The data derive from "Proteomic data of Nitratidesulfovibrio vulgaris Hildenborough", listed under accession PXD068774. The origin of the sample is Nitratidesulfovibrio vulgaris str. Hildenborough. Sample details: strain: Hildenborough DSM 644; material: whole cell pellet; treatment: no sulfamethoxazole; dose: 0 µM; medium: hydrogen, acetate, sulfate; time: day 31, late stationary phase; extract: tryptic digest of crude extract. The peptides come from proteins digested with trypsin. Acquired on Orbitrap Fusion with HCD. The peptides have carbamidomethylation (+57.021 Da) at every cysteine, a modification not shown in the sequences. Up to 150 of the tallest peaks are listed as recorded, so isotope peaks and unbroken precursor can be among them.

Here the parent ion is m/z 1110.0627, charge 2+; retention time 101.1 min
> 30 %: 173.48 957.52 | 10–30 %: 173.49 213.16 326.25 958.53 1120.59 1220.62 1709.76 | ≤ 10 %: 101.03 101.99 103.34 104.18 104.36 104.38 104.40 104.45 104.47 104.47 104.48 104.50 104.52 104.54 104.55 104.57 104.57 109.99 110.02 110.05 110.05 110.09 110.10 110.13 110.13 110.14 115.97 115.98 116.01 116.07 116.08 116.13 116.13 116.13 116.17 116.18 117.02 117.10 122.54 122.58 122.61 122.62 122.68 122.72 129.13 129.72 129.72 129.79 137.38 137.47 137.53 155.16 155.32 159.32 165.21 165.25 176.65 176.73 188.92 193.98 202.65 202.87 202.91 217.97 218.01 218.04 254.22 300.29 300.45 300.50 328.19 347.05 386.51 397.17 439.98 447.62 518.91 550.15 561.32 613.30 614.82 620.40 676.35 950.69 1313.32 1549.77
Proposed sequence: VIILACENDAYPALDMAALR 0.90
PTMs: only the fixed ones
Formula: C97H159N25O30S2
Calculated mass: 2218.1126 Da
Mass error: -0.8 ppm
Share of listed intensity explained: 26%
Bond coverage: 7 of 19
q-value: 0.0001
Protein match: Heterodisulfide reductase, iron-sulfur-binding subunit, putative (DVU_0849, Q72DT0)
Position in protein: 626-645
Species: Nitratidesulfovibrio vulgaris
Precursor neutral mass: 2218.111 Da
Residues the ladder does not order: V1-I2, L4-A5, C6-A10, P12-L14, M16-R20
Assigned peaks: 957.52 is y9; 326.25 is b3; 958.53 is y9 iso1; 213.16 is b2; 1120.59 is y10; 1709.76 is y15; 676.35 is y6; 561.32 is y5